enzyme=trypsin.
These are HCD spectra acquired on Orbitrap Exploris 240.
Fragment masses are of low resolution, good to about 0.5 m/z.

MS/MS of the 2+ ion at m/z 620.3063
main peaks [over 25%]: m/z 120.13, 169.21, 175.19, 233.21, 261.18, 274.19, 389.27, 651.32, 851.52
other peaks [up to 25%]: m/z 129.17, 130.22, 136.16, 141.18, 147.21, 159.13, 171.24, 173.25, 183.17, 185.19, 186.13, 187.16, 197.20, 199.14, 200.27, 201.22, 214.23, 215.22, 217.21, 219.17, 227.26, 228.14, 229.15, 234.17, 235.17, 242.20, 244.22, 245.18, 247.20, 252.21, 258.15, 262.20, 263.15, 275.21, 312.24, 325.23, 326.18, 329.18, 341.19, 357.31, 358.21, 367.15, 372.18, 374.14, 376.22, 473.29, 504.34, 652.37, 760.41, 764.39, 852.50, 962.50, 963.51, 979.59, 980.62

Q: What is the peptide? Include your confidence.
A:
1. M[Oxidation]LQSIFDDVR (confidence 99%)

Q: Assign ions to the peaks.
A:
175.19	y1
274.19	y2
504.34	y4
651.32	y5
764.39	y6
851.52	y7
979.59	y8
261.18	b2
962.50	y8-NH3
372.18	b3-NH3
233.21	a2
389.27	y3 or b3
652.37	y5 iso1
852.50	y7 iso1
963.51	y8-NH3 iso1
980.62	y8 iso1